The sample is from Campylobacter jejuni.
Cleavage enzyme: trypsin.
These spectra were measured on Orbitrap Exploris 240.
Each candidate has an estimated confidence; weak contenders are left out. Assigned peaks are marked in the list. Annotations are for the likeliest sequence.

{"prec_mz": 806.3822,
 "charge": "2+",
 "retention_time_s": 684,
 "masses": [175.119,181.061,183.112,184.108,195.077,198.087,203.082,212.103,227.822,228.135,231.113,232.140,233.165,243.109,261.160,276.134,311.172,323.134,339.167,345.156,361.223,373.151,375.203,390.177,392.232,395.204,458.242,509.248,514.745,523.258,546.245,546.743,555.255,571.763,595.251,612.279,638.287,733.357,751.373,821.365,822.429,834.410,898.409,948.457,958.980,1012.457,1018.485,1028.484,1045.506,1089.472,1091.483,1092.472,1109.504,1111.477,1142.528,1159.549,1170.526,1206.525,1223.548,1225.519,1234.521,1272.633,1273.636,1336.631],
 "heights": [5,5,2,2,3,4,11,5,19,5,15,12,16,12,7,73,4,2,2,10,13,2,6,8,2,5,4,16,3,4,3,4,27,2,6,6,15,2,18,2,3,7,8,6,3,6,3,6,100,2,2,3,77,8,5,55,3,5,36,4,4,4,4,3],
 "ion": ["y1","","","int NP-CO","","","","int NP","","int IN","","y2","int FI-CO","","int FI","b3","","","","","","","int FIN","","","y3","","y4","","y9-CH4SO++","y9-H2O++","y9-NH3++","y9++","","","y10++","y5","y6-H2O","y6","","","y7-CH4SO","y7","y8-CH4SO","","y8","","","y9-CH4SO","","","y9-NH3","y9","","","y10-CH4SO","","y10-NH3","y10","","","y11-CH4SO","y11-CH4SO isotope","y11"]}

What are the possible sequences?
GAFINPNM(ox)LENYGR [99%]

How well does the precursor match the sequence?
The mass error is -0.8 ppm, as the calculated m/z is 806.3828.

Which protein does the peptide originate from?
Flagellin B (flaB, Q46114), residues 316 to 329; it is shared, with other genes numbering 8.